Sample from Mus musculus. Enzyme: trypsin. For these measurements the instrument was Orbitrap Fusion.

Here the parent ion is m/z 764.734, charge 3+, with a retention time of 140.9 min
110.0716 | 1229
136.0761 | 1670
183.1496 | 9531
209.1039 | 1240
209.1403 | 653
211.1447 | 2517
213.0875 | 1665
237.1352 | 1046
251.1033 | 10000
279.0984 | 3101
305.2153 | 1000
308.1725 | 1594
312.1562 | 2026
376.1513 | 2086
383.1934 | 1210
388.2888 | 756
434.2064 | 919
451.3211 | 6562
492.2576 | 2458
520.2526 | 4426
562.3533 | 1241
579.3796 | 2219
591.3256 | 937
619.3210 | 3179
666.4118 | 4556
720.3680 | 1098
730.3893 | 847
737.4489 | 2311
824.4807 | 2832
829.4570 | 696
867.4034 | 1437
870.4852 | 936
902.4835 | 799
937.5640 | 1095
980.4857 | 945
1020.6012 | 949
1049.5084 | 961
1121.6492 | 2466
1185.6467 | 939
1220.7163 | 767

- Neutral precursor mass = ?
  M = (m/z − 1.00728) × 3 = 2291.180 Da.

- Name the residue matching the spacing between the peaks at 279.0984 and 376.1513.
  Measured gap 97.0529 versus residue mass 97.0528: a match to proline (P).

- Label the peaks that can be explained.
  451.3211 (y1); 579.3796 (y2); 666.4118 (y3); 737.4489 (y4); 824.4807 (y5); 937.5640 (y6); 1185.6467 (y8); 902.4835 (y14^2+); 279.0984 (b2); 376.1513 (b3); 562.3533 (y2-17); 1020.6012 (y7-64); 1121.6492 (y8-64); 1220.7163 (y9-64); 870.4852 (y14-64^2+); 251.1033 (a2); 183.1496 (internal PL-28); 209.1039 (internal AH); 209.1403 (internal HV-28); 211.1447 (internal PL); 213.0875 (internal PD); 237.1352 (internal HV); 308.1725 (internal VAH); 312.1562 (internal PDV); 383.1934 (internal PDVA); 520.2526 (internal PDVAH); 619.3210 (internal PDVAHV); 110.0716 (immonium H); 136.0761 (immonium Y); 305.2153 (intact tag)

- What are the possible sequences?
  DYPLPDVAHVTM(ox)LSASQK(tmtpro) (very high, 99%)

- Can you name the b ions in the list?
  b2 and b3.

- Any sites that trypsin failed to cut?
  No site was missed.

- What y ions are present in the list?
  y1, y2, y3, y4, y5, y6, y8 and y14.

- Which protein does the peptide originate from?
  Cytochrome c oxidase subunit 4 isoform 1, mitochondrial (Cox4i1, P19783), residues 43 to 60.